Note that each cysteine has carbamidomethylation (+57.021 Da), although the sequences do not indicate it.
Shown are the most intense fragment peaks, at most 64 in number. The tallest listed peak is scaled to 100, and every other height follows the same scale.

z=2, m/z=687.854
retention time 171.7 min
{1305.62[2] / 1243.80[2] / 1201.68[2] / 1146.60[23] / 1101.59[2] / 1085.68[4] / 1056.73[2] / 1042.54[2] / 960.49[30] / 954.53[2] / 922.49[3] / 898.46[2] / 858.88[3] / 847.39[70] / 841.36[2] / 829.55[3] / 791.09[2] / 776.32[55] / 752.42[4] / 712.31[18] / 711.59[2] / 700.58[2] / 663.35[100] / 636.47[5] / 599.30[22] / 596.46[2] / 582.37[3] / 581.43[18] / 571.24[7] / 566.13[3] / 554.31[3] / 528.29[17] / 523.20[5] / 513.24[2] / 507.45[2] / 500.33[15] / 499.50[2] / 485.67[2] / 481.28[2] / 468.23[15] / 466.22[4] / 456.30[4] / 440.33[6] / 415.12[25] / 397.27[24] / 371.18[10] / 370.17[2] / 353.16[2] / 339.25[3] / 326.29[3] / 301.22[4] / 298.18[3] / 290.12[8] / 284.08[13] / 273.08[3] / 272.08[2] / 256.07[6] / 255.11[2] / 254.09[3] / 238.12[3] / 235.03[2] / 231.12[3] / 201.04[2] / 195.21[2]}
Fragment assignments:
mz,ion
201.04,a2
272.08,y2-H2O
273.08,y2-NH3
290.12,y2
397.27,b3-H2O
415.12,b3
500.33,a4
528.29,b4
566.13,y4
571.24,a5
599.30,b5
663.35,y5
712.31,b6
776.32,y6
829.55,y7-H2O
847.39,y7
960.49,y8
1085.68,b9
1146.60,y9
First choice: MPWLALPFEDR
Conf.: 0.99
PTMs: none
Formula: C65H95N15O16S
Calculated monoisotopic mass: 1373.6802 Da
Cleavages seen: 7 of 10
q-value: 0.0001
Stretches of unproven order: M1-P2, F8-E9, D10-R11

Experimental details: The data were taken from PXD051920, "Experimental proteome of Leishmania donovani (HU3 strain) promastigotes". Species sampled: Leishmania donovani. Sample conditions: strain: HU3; material: promastigote cells; time: mid-logarithmic growth phase; medium: RPMI with 10% fetal bovine serum and hemin. Digested with trypsin. Spectra from LTQ Orbitrap Velos. The fragment scans are low resolution (about ±0.5 m/z).